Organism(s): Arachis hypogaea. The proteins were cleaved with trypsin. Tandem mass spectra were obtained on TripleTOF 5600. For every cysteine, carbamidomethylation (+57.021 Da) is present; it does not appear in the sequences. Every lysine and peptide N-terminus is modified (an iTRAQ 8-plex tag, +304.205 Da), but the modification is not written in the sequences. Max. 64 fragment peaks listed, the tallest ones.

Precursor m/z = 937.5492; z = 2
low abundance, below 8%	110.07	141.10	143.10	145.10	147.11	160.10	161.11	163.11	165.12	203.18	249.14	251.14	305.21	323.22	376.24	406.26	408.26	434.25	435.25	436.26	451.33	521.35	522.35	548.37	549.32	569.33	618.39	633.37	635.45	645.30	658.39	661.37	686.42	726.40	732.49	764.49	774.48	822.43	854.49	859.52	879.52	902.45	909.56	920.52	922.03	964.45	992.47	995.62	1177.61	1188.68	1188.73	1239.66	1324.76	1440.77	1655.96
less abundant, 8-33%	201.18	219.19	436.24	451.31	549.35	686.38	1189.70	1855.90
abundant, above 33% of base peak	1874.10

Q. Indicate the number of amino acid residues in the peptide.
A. The peptide is 11 residues long.

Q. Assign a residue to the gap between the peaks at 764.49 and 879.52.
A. Gap: 115.03 | Match: aspartate (D) | Residue mass: 115.03

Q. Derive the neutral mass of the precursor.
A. First m/z − 1.00728, then × 2: 1873.084 Da.

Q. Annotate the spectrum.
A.
451.33,y1
522.35,y2
635.45,y3
764.49,y4
879.52,y5
1188.73,y8
436.26,b1
549.35,b2
686.38,b3
995.62,b6
1239.66,b8
408.26,a1
521.35,a2
658.39,a3
110.07,H immonium

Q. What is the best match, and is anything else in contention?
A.
1) MIHPVIDELAK (99%)

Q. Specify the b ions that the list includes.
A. b1, b2, b3, b6 and b8.